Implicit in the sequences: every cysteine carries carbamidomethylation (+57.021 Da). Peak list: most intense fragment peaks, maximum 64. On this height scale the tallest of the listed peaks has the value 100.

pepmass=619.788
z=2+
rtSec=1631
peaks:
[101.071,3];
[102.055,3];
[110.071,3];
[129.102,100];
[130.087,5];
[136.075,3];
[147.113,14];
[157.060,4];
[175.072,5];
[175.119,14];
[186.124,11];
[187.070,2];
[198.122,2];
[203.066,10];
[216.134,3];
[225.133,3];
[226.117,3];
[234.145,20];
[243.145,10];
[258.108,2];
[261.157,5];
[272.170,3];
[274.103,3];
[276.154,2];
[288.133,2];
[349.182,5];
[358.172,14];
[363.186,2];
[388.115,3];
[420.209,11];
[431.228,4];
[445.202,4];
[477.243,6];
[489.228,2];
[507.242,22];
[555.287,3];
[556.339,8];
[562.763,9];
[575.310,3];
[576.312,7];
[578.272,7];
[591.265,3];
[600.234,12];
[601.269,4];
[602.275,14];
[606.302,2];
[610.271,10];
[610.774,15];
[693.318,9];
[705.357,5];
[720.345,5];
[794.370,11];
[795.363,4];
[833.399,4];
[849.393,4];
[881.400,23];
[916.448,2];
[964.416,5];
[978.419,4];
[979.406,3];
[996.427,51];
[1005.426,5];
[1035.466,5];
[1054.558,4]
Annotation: 147.113 y1, 234.145 y2, 363.186 y3, 420.209 y4, 507.242 y5, 693.318 y6, 794.370 y7, 881.400 y8, 996.427 y9, 562.763 y10^2, 243.145 b3, 358.172 b4, 445.202 b5, 1005.426 b10, 129.102 y1-H2O, 130.087 y1-NH3, 216.134 y2-H2O, 489.228 y5-H2O, 978.419 y9-H2O, 979.406 y9-NH3, 225.133 b3-H2O, 226.117 b3-NH3, 175.072 N[Deamidated]S-CO internal, 186.124 GK internal, 187.070 GE internal, 203.066 N[Deamidated]S internal, 274.103 SGE internal, 288.133 TW internal, 102.055 immonium E
Ranked matches:
1) GGKN[Deamidated]STWSGESK | 99%
Modified residues: deamidation on N4
Chemical formula: C51H79N15O21
Monoisotopic mass: 1237.5575 Da
Matched intensity: 66%
Bonds covered: 10 of 11
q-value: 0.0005
From protein: Nucleolin (NCL, P19338)
Location: 475-486
Observed mass: 1237.561 Da
Order not shown by the fragments: none

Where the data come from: Taxonomy: Homo sapiens. The digesting enzyme was trypsin. For these measurements the instrument was Q Exactive HF and fragmentation was done by HCD.